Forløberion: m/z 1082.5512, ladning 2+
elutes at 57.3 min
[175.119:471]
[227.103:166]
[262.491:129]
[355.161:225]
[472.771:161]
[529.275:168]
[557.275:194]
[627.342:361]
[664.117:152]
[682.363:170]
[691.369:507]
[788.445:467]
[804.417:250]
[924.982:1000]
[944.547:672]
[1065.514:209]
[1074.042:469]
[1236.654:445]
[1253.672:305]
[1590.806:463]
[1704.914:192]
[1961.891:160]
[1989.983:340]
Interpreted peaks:
175.119: y1
227.103: PE internal
355.161: PEQ internal
529.275: a5
557.275: b5
627.342: y11++
682.363: y12-H2O++
691.369: y12++
788.445: y7
804.417: y14++
924.982: y17++
944.547: y8
1074.042: p-NH3++
1236.654: y11-NH3
1253.672: y11
1590.806: y14-NH3
1989.983: b18
What it could be:
1. WEAGLPEQPPDRPFAGLQR | 0.90
Calculated monoisotopic mass: 2163.0861 Da
Error: +0.8 ppm
Intensity explained: 87%
Bond coverage: 7 of 18
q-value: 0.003
Taxon: Aspergillus brasiliensis
Neutral mass: 2163.088 Da
Residues whose order the peaks leave open: W1-E2, A3-L5, P6-E7, P9-D11, P13-Q18

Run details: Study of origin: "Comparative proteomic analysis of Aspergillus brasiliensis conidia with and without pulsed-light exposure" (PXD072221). Species of origin: Aspergillus brasiliensis CBS 101740. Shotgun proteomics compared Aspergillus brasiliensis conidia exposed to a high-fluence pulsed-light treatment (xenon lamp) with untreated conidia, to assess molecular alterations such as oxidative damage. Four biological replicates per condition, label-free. Proteins were subjected to digestion with trypsin. Analysis was carried out on Q Exactive HF.